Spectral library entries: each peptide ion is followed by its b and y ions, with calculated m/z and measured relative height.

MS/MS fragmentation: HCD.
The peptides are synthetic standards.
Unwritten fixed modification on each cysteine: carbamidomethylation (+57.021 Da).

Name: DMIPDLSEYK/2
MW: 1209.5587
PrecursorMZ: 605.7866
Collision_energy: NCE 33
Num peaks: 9
147.113 48 y(1)
247.075 58 b(2)
310.176 14 y(2)
360.159 11 b(3)
426.211 16 y(7)++
526.251 8 y(4)
639.335 24 y(5)
754.362 13 y(6)
851.415 100 y(7)

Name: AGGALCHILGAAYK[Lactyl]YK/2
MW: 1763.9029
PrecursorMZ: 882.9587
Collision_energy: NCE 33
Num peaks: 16
147.113 39 y(1)
186.087 23 b(3)
257.124 48 b(4)
310.176 62 y(2)
370.208 22 b(5)
510.292 49 y(3)
673.356 33 y(4)
744.393 14 y(5)
780.382 15 b(8)
809.906 12 b(15)++
815.430 11 y(6)
872.451 59 y(7)
950.488 29 b(10)
985.535 100 y(8)
1098.619 36 y(9)
1235.678 50 y(10)

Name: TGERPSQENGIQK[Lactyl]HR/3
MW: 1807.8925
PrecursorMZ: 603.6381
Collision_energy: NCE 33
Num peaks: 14
175.119 38 y(1)
312.178 11 y(2)
378.685 10 b(7)++
405.733 16 y(6)++
444.220 10 b(4)
512.294 34 y(3)
528.739 16 b(10)++
640.353 100 y(4)
756.363 21 b(7)
810.458 17 y(6)
854.430 16 y(14)++
885.406 17 b(8)
924.501 14 y(7)
1056.470 46 b(10)

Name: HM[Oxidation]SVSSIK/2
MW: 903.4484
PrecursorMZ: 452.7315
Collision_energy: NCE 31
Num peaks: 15
147.113 100 y(1)
236.105 3 b(4)++
260.197 14 y(2)
285.102 27 b(2)
347.229 6 y(3)
372.134 3 b(3)
384.202 2 y(7)++
434.261 9 y(4)
471.202 12 b(4)
533.329 7 y(5)
558.234 4 b(5)
620.361 45 y(6)
645.266 28 b(6)
758.350 8 b(7)
767.397 40 y(7)

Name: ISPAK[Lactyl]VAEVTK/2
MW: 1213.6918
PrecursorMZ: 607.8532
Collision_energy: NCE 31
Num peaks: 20
147.113 27 y(1)
201.123 23 b(2)
248.160 6 y(2)
298.176 5 b(3)
347.229 10 y(3)
369.213 16 b(4)
423.750 2 y(7)++
434.742 3 b(8)++
459.269 2 y(8)++
476.271 7 y(4)
507.795 100 y(9)++
547.309 14 y(5)
551.311 11 y(10)++
646.377 19 y(6)
668.398 1 b(6)
846.493 22 y(7)
868.477 1 b(8)
917.530 6 y(8)
1014.583 34 y(9)
1101.615 4 y(10)